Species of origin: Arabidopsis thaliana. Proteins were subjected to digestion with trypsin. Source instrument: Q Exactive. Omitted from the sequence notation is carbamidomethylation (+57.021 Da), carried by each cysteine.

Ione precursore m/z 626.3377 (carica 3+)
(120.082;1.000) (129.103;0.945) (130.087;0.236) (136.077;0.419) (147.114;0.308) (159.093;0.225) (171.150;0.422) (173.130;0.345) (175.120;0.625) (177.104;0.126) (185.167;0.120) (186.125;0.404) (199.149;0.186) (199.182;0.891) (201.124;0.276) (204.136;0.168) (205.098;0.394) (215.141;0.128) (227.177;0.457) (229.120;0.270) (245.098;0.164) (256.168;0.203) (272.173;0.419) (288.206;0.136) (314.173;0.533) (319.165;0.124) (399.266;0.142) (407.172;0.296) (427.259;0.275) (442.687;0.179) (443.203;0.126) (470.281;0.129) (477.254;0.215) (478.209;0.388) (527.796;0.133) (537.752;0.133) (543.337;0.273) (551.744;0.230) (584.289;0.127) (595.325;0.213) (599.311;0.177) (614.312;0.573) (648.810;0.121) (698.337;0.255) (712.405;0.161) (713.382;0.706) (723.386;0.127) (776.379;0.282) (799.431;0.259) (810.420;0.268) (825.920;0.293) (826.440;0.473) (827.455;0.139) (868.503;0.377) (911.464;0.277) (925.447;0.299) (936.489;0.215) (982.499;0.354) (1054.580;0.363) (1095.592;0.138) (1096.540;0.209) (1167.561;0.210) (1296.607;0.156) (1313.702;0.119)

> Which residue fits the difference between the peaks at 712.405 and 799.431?
Gap: 87.026 | Match: serine (S) | Residue mass: 87.032

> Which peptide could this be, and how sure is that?
- IIVGVVEACHSLGVMHR | 0.99

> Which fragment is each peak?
[(199.18, "a2"), (175.12, "y1"), (227.18, "b2"), (825.92, "y15 2+"), (776.38, "y14 2+"), (799.43, "y7"), (698.34, "y12 2+"), (936.49, "y8"), (1167.56, "y10"), (1096.54, "y9"), (256.17, "internal VGV"), (599.31, "y5"), (712.41, "y6"), (1296.61, "y11"), (584.29, "y10 2+"), (648.81, "y11 2+")]

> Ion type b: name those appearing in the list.
b2.